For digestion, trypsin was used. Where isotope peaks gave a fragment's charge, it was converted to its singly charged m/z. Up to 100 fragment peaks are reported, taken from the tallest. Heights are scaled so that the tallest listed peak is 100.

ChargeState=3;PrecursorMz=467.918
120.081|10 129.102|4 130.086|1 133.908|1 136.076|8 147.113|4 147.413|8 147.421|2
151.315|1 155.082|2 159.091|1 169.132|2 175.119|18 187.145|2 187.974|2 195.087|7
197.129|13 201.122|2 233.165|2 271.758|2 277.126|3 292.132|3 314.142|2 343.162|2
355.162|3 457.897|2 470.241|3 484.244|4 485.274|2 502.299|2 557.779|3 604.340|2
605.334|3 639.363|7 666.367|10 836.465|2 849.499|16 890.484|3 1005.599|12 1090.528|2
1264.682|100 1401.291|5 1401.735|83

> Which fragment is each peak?
y1 +R at 175.119; y5 at 639.363; y7 +PL at 849.499; y8 +R at 1005.599; y10++ +SD at 604.340; y11 +G at 1264.682; b2 +HG at 195.087; b5++ +SDR at 277.126; b9++ at 484.244; b10++ +F at 557.779; prec at 1401.735; imm F at 120.081

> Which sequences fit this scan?
#1 HGSDRPLGFFIR [firm]